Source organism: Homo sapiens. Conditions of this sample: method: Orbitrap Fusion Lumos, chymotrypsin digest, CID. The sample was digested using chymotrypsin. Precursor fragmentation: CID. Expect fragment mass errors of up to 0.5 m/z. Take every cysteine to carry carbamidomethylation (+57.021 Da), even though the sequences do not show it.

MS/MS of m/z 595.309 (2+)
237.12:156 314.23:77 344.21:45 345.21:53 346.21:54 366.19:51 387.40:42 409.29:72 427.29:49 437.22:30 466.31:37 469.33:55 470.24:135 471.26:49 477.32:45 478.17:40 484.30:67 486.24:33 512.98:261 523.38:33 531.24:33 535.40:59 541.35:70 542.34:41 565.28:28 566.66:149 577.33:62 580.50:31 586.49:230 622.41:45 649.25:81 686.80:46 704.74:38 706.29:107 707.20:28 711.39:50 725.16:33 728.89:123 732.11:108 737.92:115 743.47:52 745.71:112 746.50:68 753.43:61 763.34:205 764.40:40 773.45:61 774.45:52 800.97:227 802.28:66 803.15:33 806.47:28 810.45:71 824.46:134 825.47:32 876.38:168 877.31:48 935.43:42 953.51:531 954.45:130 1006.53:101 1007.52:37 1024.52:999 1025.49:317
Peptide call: LLSLGGPDAEAF (0.99)
Formula: C54H84N12O18
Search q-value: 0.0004
Measured neutral mass: 1188.603 Da
Order not shown by the fragments: L1-S3, P7-D8
Assignments: y2 = 237.12, b3 = 314.23, y3 = 366.19, b4-H2O = 409.29, b4 = 427.29, y4 = 437.22, b5-H2O = 466.31, b5 = 484.30, b6-H2O = 523.38, b6 = 541.35, precursor-H2O^2 = 586.49, y6 = 649.25, y7 = 706.29, y7 M+1 = 707.20, b8 = 753.43, y8 = 763.34, y8 M+1 = 764.40, b9-H2O = 806.47, b9 = 824.46, b9 M+1 = 825.47, y9 = 876.38, y9 M+1 = 877.31, b10-H2O = 935.43, b10 = 953.51, b10 M+1 = 954.45, b11-H2O = 1006.53, b11-H2O M+1 = 1007.52, b11 = 1024.52, b11 M+1 = 1025.49